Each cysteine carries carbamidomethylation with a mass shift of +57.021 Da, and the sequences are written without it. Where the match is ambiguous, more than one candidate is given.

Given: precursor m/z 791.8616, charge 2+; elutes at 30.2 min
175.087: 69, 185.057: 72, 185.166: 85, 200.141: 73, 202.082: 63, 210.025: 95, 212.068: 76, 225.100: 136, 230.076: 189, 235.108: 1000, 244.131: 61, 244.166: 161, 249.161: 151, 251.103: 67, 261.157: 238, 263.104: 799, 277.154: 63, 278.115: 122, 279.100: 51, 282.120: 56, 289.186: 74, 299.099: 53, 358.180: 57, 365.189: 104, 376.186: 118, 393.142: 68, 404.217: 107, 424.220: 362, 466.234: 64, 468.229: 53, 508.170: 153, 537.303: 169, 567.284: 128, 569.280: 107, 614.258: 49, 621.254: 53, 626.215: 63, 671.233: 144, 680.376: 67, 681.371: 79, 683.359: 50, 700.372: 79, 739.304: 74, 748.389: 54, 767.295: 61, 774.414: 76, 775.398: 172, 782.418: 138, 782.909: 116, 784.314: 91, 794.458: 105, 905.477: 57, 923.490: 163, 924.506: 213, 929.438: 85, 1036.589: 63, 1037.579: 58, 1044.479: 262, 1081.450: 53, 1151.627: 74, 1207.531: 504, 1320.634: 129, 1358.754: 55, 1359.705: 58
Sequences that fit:
- DFIYDDNYIYNK: 0.99
Molecular formula: C74H99N15O24 | Precursor mass error: +6.3 ppm | Share of listed intensity explained: 56% | Bonds covered: 8 of 11 | Order not shown by the fragments: D1-F2, D6-N7, N11-K12
Explained peaks:
175.087: 69 <none>, 185.057: 72 <none>, 185.166: 85 <none>, 200.141: 73 <none>, 202.082: 63 <int. DN-CO>, 210.025: 95 <none>, 212.068: 76 <none>, 225.100: 136 <none>, 230.076: 189 <int. DN>, 235.108: 1000 <a2>, 244.131: 61 <y2-NH3>, 244.166: 161 <none>, 249.161: 151 <int. IY-CO>, 251.103: 67 <int. YD-CO>, 261.157: 238 <y2>, 263.104: 799 <b2>, 277.154: 63 <int. IY>, 278.115: 122 <int. NY>, 279.100: 51 <int. YD>, 282.120: 56 <none>, 289.186: 74 <none>, 299.099: 53 <none>, 358.180: 57 <b3-H2O>, 365.189: 104 <none>, 376.186: 118 <b3>, 393.142: 68 <int. DNY>, 404.217: 107 <none>, 424.220: 362 <y3>, 466.234: 64 <none>, 468.229: 53 <none>, 508.170: 153 <int. YDDN>, 537.303: 169 <y4>, 567.284: 128 <none>, 569.280: 107 <none>, 614.258: 49 <none>, 621.254: 53 <none>, 626.215: 63 <none>, 671.233: 144 <none>, 680.376: 67 <none>, 681.371: 79 <none>, 683.359: 50 <none>, 700.372: 79 <y5>, 739.304: 74 <none>, 748.389: 54 <none>, 767.295: 61 <none>, 774.414: 76 <none>, 775.398: 172 <none>, 782.418: 138 <none>, 782.909: 116 <none>, 784.314: 91 <none>, 794.458: 105 <none>, 905.477: 57 <none>, 923.490: 163 <none>, 924.506: 213 <none>, 929.438: 85 <y7>, 1036.589: 63 <none>, 1037.579: 58 <none>, 1044.479: 262 <y8>, 1081.450: 53 <none>, 1151.627: 74 <none>, 1207.531: 504 <y9>, 1320.634: 129 <y10>, 1358.754: 55 <none>, 1359.705: 58 <none>

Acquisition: Sample conditions: organism: Plasmodium falciparum; strain: NF54; extract: streptavidin pull-down of biotinylated proteins; method: nanoLC-MS/MS Orbitrap Exploris 480 DDA positive mode. The digest was prepared with trypsin. Fragmentation was done with HCD.